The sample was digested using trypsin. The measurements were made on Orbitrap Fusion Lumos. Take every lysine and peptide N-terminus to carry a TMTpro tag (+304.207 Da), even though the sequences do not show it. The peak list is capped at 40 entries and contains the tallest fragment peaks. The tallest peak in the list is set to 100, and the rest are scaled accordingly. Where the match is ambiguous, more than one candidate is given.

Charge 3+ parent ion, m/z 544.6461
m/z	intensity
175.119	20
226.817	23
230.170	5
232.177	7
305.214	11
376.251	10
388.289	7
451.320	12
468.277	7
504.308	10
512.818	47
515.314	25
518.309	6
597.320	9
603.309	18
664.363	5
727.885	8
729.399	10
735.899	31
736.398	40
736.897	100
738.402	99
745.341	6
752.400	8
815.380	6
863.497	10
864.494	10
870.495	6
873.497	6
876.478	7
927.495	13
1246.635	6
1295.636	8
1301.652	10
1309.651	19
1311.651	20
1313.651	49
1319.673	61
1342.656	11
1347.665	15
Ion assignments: 175.12 y1; 305.21 intact tag; 468.28 b1; 515.31 b3^2+; 518.31 y6^2+; 597.32 b2; 603.31 y5
Assignment: YEKPTTER (65%) / something else (35%)